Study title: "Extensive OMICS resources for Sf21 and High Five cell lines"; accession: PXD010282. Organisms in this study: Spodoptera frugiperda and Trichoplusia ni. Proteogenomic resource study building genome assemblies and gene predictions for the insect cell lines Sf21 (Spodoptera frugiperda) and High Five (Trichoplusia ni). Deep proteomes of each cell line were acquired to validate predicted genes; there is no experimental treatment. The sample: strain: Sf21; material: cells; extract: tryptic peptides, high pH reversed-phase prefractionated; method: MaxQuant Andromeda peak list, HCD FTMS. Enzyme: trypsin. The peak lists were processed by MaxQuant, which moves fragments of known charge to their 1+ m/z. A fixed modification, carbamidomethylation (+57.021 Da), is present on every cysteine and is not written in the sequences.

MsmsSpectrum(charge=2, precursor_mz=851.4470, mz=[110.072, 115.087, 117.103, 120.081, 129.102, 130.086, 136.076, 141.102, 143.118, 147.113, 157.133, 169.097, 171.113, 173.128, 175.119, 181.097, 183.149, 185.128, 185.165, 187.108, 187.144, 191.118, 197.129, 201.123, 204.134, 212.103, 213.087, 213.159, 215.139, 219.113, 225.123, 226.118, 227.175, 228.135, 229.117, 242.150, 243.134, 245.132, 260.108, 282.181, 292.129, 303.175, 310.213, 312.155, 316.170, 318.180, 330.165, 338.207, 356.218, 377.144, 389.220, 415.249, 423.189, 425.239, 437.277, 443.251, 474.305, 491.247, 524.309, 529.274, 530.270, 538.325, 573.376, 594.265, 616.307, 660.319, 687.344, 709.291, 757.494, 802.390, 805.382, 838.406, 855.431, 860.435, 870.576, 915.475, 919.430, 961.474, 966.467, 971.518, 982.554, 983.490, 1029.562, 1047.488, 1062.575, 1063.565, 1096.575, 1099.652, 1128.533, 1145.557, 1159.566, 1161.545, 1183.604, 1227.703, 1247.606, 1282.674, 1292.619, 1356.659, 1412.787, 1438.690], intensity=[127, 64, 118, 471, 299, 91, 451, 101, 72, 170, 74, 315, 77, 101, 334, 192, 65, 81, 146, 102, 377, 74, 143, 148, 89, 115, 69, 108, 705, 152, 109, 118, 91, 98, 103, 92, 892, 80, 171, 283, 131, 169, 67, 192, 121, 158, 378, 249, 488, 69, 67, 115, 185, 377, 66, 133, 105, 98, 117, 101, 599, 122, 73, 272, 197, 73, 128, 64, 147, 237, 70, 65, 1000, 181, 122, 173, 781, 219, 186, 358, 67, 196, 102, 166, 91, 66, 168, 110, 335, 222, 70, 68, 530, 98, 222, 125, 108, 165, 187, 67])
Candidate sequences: {"ELLVSLQPIDGM[Oxidation]TNR": "99%"}
Modified residues: oxidation on M12
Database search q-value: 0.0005
Measured neutral mass: 1700.879 Da
Order taken from the database: E1-L2, S5-L6, P8-I9, G11-N14
Peak identities:
m/z 175.12: y1
m/z 215.14: a2
m/z 225.12: b2-H2O
m/z 243.13: b2
m/z 338.21: b3-H2O
m/z 356.22: b3
m/z 437.28: b4-H2O
m/z 524.31: b5-H2O
m/z 530.27: y5-CH4SO
m/z 594.27: y5
m/z 709.29: y6
m/z 855.43: y8-CH4SO
m/z 919.43: y8
m/z 983.49: y9-CH4SO
m/z 1047.49: y9
m/z 1096.58: y10-CH4SO
m/z 1183.60: y11-CH4SO
m/z 1247.61: y11
m/z 1282.67: y12-CH4SO